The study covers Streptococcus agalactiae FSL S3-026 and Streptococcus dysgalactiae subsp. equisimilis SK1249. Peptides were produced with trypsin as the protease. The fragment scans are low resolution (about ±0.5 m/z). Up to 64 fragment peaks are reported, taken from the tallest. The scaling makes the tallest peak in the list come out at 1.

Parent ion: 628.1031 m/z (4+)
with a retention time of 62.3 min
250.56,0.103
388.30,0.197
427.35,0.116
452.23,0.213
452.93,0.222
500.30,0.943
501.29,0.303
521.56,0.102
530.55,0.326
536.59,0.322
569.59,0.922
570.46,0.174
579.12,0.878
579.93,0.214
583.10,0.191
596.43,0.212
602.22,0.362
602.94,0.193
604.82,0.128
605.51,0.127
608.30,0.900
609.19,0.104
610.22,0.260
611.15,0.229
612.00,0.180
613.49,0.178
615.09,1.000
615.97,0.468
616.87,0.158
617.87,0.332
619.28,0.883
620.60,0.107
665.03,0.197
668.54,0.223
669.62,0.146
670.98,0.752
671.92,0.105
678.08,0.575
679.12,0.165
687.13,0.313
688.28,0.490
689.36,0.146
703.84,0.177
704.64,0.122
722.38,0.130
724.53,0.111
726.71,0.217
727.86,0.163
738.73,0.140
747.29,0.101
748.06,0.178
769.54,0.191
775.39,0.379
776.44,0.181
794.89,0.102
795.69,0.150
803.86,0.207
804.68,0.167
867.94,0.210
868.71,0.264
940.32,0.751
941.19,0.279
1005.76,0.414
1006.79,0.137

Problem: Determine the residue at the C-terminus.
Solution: K, that is, lysine.

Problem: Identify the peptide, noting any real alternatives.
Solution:
- LKIPSNVTNGIVVASIQSGMPAQGK [99%]

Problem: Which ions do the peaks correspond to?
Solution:
ion	m/z
y5	500.30
b11(2+)	569.59
b12(2+)	619.28
b19(2+)	940.32
y7	688.28
b20(2+)	1005.76
y8	775.39
y14(2+)	687.13
y5 isotope	501.29
b13(2+)	668.54
b4 or y9(2+)	452.23
b17(2+)	867.94
b16(2+)	803.86
y8(2+)	388.30
y8 isotope	776.44
b14(2+)	703.84
y7 isotope	689.36
b8(2+)	427.35

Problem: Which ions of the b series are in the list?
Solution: b8, b11, b12, b13, b14, b16, b17, b19 and b20.